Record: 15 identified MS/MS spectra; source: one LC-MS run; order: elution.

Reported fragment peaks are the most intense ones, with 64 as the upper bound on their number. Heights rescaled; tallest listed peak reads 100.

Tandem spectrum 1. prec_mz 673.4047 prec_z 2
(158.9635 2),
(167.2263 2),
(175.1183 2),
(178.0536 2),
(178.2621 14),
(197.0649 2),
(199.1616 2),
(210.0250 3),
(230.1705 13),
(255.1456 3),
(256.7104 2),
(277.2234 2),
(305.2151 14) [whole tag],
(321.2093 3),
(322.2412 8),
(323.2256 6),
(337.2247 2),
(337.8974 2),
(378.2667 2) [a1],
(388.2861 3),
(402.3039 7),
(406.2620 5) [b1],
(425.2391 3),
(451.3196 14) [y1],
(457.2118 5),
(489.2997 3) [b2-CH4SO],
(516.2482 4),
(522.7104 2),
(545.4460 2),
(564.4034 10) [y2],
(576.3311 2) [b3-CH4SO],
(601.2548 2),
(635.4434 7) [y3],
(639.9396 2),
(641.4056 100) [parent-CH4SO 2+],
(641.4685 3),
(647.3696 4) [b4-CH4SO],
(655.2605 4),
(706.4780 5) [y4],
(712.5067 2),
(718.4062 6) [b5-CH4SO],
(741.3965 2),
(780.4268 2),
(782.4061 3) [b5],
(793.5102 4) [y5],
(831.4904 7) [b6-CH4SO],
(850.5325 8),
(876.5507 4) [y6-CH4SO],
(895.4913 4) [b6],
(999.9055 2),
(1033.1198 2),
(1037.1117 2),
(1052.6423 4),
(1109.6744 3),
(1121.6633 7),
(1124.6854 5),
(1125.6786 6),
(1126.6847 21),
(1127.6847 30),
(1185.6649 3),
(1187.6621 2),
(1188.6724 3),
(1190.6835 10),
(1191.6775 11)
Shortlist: {"[TMTpro]-TM[Oxidation]SAALK[TMTpro]": 0.90}
Formula: C46[13C]14H106N10[15N]4O17S
Calculated mass: 1344.7932 Da
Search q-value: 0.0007

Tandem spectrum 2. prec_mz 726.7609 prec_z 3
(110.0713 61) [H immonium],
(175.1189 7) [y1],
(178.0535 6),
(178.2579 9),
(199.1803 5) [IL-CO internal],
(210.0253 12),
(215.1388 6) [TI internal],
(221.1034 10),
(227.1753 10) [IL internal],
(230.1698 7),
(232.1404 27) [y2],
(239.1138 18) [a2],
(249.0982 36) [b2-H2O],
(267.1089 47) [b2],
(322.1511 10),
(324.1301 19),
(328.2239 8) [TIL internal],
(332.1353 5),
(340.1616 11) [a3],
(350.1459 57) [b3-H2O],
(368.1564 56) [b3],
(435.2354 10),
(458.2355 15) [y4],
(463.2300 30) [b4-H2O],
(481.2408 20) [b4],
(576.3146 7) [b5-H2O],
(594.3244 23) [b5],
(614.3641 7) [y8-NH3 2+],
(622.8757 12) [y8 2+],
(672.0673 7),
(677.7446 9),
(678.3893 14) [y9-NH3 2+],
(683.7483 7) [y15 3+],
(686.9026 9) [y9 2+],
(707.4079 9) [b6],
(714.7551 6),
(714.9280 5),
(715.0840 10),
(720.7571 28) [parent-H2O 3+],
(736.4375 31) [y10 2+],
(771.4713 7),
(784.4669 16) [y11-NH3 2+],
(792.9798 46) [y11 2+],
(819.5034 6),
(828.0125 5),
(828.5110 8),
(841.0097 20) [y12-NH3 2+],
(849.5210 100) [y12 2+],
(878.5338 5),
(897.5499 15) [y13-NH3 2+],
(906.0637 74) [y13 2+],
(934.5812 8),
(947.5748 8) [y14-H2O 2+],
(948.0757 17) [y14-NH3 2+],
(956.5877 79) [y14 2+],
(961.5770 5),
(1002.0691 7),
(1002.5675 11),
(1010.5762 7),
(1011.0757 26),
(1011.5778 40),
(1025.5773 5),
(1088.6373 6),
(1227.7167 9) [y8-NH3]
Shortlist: {"[Acetyl]-SHTILLVQPTK[TMTpro]RPEGR": 0.99}
Formula: C90[13C]7H165N27[15N]2O27
Calculated mass: 2177.2605 Da
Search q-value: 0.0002

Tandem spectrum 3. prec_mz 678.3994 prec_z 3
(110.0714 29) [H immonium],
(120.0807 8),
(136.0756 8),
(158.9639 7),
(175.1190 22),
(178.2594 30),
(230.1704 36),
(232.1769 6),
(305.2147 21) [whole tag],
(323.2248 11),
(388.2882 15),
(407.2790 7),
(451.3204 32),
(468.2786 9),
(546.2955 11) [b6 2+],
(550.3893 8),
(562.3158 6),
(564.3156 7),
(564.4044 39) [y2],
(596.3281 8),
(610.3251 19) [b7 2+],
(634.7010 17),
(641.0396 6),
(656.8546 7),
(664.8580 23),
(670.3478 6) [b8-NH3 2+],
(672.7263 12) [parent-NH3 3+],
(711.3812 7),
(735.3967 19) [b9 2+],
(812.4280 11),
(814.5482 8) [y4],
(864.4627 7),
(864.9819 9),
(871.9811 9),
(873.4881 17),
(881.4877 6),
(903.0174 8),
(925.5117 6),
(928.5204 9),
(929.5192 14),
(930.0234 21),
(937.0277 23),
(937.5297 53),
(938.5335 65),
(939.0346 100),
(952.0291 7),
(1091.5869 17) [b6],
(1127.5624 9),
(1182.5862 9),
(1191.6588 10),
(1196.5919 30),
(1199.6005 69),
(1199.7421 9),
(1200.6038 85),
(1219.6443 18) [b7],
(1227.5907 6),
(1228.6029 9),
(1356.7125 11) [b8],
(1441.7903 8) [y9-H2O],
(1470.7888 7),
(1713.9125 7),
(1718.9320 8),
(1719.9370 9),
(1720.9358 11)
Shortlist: {"[TMTpro]-LREQMEQHLK[TMTpro]L": 0.90}
Formula: C77[13C]14H155N21[15N]4O24S
Calculated mass: 2032.1749 Da
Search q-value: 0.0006

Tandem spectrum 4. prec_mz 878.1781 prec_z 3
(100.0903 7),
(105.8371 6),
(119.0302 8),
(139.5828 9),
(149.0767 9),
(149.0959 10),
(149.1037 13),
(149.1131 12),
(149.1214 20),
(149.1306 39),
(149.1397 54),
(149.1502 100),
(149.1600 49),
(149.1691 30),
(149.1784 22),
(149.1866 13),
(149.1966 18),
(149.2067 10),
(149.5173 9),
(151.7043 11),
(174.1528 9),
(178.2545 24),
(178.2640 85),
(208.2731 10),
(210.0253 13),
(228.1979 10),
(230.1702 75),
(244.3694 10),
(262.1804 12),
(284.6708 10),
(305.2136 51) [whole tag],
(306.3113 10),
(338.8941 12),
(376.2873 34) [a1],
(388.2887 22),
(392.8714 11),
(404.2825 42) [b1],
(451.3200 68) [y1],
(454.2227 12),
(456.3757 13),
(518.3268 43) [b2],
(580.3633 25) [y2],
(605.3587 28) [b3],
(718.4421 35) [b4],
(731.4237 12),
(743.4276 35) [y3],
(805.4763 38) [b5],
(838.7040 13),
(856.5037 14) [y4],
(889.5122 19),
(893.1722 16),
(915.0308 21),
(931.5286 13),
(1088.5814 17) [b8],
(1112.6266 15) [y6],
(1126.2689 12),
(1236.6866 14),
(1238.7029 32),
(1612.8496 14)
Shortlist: {"[TMTpro]-VNSLSPADK[TMTpro]QQIYEK[TMTpro]": 0.99}
Formula: C99[13C]21H197N23[15N]6O35
Calculated mass: 2631.5054 Da
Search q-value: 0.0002

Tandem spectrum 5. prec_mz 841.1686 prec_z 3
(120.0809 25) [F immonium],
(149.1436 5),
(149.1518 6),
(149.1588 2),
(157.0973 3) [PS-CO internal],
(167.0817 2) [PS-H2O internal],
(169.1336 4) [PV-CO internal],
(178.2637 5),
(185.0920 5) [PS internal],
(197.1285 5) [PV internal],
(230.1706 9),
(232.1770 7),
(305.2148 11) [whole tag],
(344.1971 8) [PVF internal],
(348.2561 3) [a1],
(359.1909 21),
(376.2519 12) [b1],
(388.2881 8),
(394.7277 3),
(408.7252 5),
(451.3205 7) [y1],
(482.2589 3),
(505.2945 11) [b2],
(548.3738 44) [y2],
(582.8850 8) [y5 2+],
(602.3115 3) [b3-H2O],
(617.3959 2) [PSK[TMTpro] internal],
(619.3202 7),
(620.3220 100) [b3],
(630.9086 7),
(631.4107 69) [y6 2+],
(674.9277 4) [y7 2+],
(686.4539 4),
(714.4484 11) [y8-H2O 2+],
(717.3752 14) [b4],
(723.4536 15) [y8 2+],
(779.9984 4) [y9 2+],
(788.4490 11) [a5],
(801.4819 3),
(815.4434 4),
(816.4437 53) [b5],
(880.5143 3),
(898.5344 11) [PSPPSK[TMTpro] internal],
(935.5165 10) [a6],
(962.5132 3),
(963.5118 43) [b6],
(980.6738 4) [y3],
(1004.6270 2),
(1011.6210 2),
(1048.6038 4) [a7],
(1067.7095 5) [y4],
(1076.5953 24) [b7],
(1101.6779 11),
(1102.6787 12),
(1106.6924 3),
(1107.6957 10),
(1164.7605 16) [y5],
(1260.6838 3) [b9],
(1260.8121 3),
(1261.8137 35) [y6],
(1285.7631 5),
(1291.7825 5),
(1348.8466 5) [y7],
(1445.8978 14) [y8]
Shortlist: {"[TMTpro]-AEDPVFLPSPPSK[TMTpro]PK[TMTpro]": 0.99}
Formula: C99[13C]21H192N20[15N]6O31
Calculated mass: 2520.4773 Da
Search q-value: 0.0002

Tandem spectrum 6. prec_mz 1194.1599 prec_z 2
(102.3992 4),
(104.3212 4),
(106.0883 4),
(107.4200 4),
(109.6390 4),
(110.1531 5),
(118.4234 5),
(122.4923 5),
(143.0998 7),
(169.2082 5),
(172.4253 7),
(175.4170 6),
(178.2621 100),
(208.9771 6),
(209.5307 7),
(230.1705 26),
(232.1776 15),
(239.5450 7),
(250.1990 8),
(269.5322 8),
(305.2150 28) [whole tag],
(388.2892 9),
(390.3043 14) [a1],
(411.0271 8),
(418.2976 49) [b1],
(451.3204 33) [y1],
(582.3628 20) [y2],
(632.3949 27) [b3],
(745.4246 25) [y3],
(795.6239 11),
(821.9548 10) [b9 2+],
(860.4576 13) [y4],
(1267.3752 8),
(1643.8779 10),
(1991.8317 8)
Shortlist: {"[TMTpro]-LVDSK[TMTpro]NFDDYMK[TMTpro]": 0.99}
Formula: C89[13C]21H174N18[15N]6O31S
Calculated mass: 2386.3024 Da
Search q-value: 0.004

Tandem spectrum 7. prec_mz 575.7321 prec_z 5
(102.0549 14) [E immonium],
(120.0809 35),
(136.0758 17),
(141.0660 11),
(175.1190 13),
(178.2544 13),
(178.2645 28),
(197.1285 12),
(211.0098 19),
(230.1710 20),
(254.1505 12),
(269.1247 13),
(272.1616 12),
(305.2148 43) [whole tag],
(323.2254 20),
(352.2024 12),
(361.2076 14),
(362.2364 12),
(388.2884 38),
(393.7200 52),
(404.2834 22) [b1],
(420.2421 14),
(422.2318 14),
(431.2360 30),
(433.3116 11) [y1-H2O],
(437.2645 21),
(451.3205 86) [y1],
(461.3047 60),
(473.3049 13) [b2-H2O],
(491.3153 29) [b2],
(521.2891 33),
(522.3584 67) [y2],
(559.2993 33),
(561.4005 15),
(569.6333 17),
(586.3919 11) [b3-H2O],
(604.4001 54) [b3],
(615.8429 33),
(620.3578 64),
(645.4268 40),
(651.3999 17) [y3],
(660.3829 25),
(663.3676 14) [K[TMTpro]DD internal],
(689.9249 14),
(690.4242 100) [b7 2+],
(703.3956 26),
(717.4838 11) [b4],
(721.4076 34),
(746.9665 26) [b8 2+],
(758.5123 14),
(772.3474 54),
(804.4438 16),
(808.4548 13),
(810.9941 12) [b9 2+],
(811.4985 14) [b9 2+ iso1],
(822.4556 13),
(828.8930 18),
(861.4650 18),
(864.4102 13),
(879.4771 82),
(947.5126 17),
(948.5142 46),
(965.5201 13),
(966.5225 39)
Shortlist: {"[TMTpro]-VSLLK[TMTpro]DDLQGTQSETEAK[TMTpro]": 0.99}
Formula: C106[13C]21H215N25[15N]6O42
Calculated mass: 2873.6168 Da
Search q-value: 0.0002

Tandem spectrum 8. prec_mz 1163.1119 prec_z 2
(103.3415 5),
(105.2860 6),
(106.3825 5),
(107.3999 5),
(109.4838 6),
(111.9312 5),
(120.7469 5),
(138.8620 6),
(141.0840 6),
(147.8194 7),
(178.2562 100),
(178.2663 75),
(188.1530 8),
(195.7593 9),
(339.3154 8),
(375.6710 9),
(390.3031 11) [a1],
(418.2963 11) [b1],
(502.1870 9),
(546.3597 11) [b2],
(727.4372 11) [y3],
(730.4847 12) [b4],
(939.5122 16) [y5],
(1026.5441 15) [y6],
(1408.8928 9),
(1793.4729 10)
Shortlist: {"[TMTpro]-IQLAM[Oxidation]VC[Carbamidomethyl]YSPDFEK[TMTpro]": 0.90}
Formula: C92[13C]14H167N19[15N]4O30S2
Calculated mass: 2324.2042 Da
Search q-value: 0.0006

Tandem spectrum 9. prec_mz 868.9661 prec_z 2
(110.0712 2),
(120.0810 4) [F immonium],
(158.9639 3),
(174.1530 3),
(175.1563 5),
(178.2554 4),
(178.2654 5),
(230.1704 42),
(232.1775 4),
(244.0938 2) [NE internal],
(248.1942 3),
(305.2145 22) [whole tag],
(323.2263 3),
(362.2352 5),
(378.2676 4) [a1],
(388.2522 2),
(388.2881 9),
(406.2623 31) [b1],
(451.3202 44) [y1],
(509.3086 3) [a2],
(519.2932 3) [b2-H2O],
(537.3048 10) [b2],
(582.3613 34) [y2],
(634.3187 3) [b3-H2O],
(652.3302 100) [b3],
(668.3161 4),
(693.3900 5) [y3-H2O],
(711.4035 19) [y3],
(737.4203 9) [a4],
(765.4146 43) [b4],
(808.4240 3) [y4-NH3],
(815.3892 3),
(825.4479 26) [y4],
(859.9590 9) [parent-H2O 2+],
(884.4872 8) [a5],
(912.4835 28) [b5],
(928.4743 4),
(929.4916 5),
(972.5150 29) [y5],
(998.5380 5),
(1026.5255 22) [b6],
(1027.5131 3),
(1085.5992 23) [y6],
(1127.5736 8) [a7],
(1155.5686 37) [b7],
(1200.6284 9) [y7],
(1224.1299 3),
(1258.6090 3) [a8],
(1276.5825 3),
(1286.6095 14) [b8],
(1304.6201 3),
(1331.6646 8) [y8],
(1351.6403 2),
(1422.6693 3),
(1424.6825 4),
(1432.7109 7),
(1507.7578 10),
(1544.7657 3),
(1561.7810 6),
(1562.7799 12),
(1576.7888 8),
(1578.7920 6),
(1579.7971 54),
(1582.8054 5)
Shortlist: {"[TMTpro]-TMDIFNEMK[TMTpro]": 0.99}
Formula: C64[13C]14H127N13[15N]4O22S2
Calculated mass: 1735.9134 Da
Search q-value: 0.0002

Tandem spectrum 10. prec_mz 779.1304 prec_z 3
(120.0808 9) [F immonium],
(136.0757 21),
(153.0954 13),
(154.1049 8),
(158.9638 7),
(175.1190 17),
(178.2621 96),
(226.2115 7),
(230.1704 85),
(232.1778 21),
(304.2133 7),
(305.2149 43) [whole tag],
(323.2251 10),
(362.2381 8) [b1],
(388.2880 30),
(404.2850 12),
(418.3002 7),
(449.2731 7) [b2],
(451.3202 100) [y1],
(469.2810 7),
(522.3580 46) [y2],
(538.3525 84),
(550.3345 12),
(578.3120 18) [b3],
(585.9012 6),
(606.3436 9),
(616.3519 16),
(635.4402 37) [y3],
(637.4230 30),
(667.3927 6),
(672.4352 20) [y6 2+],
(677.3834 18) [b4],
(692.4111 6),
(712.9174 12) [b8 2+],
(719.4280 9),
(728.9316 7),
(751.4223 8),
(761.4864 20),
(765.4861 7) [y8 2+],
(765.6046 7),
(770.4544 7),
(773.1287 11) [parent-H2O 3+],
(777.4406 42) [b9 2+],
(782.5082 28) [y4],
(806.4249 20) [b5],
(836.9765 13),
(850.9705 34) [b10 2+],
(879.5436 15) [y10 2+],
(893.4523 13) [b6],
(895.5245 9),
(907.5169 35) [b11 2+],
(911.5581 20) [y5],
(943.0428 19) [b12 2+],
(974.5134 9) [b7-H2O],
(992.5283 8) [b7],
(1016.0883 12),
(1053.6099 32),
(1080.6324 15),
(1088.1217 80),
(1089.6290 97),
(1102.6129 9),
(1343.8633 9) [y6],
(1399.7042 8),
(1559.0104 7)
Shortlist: {"[TMTpro]-GSEVESVK[TMTpro]EFLAK[TMTpro]": 0.99}
Formula: C87[13C]21H178N18[15N]6O31
Calculated mass: 2334.3616 Da
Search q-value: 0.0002

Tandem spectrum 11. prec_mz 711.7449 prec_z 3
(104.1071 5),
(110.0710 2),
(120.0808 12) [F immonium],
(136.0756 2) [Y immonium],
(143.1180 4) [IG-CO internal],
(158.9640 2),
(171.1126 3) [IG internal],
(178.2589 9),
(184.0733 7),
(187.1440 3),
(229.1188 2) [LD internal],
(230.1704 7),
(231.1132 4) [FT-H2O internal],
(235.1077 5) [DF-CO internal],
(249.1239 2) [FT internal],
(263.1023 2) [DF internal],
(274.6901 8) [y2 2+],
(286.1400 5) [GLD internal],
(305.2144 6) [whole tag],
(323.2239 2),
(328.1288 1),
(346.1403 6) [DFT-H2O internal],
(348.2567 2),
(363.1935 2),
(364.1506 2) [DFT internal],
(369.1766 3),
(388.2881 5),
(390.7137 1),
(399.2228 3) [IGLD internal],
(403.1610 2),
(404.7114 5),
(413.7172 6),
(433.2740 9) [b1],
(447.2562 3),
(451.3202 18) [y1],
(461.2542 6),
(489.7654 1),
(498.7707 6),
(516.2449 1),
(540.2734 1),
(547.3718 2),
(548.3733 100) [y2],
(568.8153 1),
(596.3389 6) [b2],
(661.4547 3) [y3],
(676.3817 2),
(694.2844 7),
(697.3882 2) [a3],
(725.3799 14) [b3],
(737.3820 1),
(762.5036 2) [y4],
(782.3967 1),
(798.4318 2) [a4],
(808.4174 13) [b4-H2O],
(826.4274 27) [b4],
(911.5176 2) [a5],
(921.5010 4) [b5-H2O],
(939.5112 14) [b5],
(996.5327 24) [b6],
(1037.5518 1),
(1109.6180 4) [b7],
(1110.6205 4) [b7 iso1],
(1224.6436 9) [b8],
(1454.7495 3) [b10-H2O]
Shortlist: {"[TMTpro]-QYETIGLDFTIPK[TMTpro]": 0.99}
Formula: C87[13C]14H159N17[15N]4O28
Calculated mass: 2132.2015 Da
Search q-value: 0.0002

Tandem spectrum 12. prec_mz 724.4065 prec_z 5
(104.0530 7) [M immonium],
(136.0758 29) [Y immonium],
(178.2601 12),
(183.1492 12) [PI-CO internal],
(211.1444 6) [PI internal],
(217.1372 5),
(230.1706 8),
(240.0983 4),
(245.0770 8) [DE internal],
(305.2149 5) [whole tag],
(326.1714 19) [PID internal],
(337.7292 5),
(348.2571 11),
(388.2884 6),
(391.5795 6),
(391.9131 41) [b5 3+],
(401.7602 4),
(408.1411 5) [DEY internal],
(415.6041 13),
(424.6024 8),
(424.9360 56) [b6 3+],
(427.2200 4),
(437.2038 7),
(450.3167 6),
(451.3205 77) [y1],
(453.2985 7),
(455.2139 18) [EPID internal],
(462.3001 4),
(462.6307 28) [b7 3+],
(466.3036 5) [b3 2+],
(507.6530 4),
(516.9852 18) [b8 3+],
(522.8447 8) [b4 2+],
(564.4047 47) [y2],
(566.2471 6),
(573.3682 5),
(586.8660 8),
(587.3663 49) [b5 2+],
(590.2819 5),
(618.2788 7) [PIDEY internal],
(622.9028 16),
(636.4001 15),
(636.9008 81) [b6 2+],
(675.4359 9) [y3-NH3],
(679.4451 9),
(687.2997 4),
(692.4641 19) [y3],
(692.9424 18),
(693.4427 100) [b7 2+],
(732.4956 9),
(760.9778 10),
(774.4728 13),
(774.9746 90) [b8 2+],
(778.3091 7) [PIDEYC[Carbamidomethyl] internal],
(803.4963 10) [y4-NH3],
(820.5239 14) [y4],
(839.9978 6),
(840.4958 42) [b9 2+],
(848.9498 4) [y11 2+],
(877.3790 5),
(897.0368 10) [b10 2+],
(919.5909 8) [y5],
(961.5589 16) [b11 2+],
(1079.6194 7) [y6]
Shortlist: {"[TMTpro]-K[TMTpro]HGLEVIYMIEPIDEYC[Carbamidomethyl]VQQLK[TMTpro]": 0.99}
Formula: C146[13C]21H268N32[15N]6O45S2
Calculated mass: 3616.9819 Da
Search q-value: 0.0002

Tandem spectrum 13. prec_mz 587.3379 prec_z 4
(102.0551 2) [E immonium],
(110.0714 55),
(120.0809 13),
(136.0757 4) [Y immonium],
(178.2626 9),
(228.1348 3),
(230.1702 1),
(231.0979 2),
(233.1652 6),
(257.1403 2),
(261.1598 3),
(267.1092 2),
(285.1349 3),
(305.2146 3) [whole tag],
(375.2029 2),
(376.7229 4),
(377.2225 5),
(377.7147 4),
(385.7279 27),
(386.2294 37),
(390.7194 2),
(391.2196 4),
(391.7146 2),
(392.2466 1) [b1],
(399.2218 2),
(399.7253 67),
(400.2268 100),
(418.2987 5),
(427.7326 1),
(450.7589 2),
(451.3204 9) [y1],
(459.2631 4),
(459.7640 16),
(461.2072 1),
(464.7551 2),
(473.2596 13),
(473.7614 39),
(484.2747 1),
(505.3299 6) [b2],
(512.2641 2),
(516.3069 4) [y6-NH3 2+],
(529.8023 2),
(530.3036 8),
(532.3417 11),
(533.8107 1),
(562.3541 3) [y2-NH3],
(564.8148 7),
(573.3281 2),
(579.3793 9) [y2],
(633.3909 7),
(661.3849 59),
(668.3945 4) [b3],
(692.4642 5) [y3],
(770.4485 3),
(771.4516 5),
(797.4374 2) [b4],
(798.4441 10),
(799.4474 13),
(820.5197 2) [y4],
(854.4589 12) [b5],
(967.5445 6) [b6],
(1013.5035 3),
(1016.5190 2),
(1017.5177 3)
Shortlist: {"[TMTpro]-SLYEGLVMTEVQIQK[TMTpro]": 0.90}
Formula: C93[13C]14H178N20[15N]4O31S
Calculated mass: 2345.3162 Da
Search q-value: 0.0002

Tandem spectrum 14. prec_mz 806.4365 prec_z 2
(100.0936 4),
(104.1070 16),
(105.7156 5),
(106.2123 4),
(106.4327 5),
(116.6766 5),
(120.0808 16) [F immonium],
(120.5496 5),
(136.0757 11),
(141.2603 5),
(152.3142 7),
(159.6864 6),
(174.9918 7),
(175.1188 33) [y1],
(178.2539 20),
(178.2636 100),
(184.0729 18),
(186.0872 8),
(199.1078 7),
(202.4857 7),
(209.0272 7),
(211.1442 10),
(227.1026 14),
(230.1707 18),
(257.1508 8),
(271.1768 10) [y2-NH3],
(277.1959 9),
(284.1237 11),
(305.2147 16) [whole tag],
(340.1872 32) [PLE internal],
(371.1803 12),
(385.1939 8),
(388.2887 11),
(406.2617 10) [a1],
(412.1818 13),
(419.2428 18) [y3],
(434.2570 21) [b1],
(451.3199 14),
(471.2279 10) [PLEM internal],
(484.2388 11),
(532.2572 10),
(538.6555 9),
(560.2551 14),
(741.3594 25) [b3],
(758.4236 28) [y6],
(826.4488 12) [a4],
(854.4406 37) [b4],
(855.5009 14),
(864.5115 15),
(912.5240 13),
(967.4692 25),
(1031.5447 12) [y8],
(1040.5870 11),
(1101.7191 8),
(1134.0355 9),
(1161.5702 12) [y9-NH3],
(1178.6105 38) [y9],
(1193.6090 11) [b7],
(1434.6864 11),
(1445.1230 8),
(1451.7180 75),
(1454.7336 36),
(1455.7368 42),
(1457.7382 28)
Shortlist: {"[TMTpro]-EFC[Carbamidomethyl]IPLEMLR": 0.99}
Formula: C66[13C]7H119N15[15N]2O19S2
Calculated mass: 1610.8485 Da
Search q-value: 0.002

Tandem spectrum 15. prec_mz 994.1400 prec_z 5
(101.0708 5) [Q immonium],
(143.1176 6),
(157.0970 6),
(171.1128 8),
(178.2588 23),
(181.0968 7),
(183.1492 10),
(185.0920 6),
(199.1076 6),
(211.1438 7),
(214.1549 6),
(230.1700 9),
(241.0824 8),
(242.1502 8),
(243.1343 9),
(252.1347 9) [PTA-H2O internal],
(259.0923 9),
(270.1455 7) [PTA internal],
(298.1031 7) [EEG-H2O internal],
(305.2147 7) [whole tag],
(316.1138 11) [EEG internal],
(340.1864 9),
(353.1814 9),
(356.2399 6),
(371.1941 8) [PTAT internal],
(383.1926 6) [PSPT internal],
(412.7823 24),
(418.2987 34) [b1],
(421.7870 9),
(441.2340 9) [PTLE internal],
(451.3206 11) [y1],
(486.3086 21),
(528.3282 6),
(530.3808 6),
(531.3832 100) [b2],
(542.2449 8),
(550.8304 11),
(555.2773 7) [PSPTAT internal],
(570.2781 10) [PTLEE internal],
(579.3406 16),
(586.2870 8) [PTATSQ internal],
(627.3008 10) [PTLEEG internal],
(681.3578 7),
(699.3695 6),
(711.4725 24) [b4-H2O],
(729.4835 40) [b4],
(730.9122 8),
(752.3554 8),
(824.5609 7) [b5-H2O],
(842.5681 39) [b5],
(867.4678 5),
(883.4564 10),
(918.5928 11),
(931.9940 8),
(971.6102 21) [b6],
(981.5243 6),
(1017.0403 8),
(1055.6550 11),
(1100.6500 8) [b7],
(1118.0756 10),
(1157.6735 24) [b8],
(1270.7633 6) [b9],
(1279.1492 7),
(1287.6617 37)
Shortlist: {"[TMTpro]-IIPTLEEGLQLPSPTATSQLPLK[TMTpro]SDAVEC[Carbamidomethyl]LNYQHYK[TMTpro]": 0.90}
Formula: C205[13C]21H364N48[15N]6O67S
Calculated mass: 4965.6983 Da
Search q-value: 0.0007

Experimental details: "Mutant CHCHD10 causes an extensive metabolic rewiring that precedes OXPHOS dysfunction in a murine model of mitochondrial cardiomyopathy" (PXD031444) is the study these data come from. Organism(s): Mus musculus. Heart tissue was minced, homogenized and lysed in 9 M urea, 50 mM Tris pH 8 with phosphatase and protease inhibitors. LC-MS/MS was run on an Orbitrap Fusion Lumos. Sample conditions: material: heart. The protein sample was treated with trypsin for digestion. Run on Orbitrap Fusion Lumos, fragmented with HCD.